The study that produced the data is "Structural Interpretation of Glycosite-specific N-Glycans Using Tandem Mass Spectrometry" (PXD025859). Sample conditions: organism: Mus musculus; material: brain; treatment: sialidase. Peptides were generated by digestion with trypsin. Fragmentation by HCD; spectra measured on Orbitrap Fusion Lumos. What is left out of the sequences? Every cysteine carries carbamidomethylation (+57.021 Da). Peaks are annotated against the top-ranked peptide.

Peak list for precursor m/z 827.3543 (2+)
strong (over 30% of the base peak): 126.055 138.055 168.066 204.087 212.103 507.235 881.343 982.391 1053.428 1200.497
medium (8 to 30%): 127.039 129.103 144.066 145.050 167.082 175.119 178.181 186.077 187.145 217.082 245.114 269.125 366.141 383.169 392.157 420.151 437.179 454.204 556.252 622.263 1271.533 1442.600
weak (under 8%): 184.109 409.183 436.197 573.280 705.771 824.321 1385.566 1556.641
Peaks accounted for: 175.119: y1, 436.197: y3, 507.235: y4, 622.263: y5, 824.321: y7, 881.343: y8, 982.391: y9, 1053.428: y10, 1200.497: y11, 1271.533: y12, 1385.566: y13, 1442.600: y14, 1556.641: y15, 212.103: b2, 269.125: b3, 383.169: b4, 454.204: b5, 366.141: b4-NH3, 437.179: b5-NH3, 184.109: a2
Call: PNGNAFATGSDDATCR
Conf.: confident, 99%
Molecular formula: C65H100N22O27S; Monoisotopic mass: 1652.6849 Da; Explained intensity: 52%; Bond coverage: 13 of 15; Measured neutral mass: 1652.694 Da; Peptide ends: one end was not made by the enzyme